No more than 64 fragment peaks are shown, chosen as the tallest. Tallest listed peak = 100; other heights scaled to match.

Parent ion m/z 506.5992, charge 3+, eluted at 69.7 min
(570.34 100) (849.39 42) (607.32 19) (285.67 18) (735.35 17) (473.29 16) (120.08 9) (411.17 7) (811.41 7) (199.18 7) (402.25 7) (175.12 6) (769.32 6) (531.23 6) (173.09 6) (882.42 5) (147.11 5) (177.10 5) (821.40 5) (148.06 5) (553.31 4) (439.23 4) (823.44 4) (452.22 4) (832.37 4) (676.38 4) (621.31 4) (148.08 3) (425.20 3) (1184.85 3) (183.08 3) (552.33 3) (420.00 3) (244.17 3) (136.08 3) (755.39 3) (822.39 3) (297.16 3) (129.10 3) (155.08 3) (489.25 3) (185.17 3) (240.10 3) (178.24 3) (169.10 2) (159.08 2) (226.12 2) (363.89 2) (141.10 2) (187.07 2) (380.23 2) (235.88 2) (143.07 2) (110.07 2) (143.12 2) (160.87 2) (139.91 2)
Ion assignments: 175.12 y1; 402.25 y4; 473.29 y5; 570.34 y6; 285.67 y6 2+; 187.07 b2; 411.17 b4; 621.31 b6; 735.35 b7; 849.39 b8; 425.20 b8 2+; 553.31 y6-NH3; 832.37 b8-NH3; 159.08 a2; 821.40 a8; 141.10 int(PA-CO); 169.10 int(PA); 226.12 int(PAG); 297.16 int(PAGA); 439.23 int(PLNN); 110.07 imm H
Putative peptide: DASHPLNNVPAGAVR [very strong]
Mods: none
Formula: C64H104N22O21
Matched intensity: 63%
Bond coverage: 9 of 14
From protein: Eukaryotic translation initiation factor 2A (eif-2A, Q19052)
Residues: 447-461
Organism: Caenorhabditis elegans
Order taken from the database: D1-A2, S3-H4, P5-L6, G12-V14

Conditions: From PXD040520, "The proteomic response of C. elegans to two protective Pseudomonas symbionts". Organism of origin: Caenorhabditis elegans. Recorded for this sample: material: whole body; genotype: wild type; treatment: Pseudomonas lurida MYb11; time: 12 h post L4 (young adult); medium: peptone-free medium plates. The digestion used trypsin. Fragment spectra were generated by HCD and measured on Orbitrap Fusion Lumos.